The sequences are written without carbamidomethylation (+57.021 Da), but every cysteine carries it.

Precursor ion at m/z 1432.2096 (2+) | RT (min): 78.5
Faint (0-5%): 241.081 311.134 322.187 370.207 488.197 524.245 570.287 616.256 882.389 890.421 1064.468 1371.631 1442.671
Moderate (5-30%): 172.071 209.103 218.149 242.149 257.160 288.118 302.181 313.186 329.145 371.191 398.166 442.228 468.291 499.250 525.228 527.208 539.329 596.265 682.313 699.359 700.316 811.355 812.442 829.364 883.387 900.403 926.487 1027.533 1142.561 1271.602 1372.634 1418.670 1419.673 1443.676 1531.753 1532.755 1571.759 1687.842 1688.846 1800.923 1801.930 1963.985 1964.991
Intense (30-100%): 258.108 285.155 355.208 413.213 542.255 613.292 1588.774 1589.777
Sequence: (carb)-GALQEASEAYLVGLFEDTNLCAIHAK - very strong, 99%
Modified residues: carbamylation on the N-terminus
Formula: C125H195N33O42S
Precursor mass error: +6.6 ppm
Protein match: Histone H3.3 (H3-3A, P84243)
Residues: 91-116
Protein's organism: Homo sapiens
Explained peaks: 172.071 -> b2; 209.103 -> HA internal; 218.149 -> y2; 242.149 -> LQ internal; 257.160 -> a3; 258.108 -> QE internal; 285.155 -> b3; 288.118 -> EAS internal; 311.134 -> QEA-H2O internal; 313.186 -> ALQ internal; 322.187 -> AIH internal; 329.145 -> QEA internal; 355.208 -> y3; 371.191 -> LQE internal; 413.213 -> b4; 442.228 -> ALQE internal; 468.291 -> y4; 524.245 -> b5-H2O; 525.228 -> b5-NH3; 539.329 -> y5; 542.255 -> b5; 596.265 -> b6-NH3; 613.292 -> b6; 682.313 -> b7-H2O; 699.359 -> y6; 811.355 -> b8-H2O; 812.442 -> y7; 829.364 -> b8; 882.389 -> b9-H2O; 883.387 -> b9-H2O iso1; 900.403 -> b9; 926.487 -> y8; 1027.533 -> y9; 1142.561 -> y10; 1271.602 -> y11; 1418.670 -> y12; 1419.673 -> y12 iso1; 1531.753 -> y13; 1532.755 -> y13 iso1; 1571.759 -> y14-NH3; 1588.774 -> y14; 1589.777 -> y14 iso1; 1687.842 -> y15; 1688.846 -> y15 iso1; 1800.923 -> y16; 1801.930 -> y16 iso1; 1963.985 -> y17; 1964.991 -> y17 iso1

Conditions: The material is from Homo sapiens. Sample conditions: clinical group: histologically normal; time: fetal; material: testis; extract: basic reversed-phase peptide fractionation; method: basic reversed-phase fractionation, LTQ Orbitrap Elite; fraction: 26. Fragmented by HCD.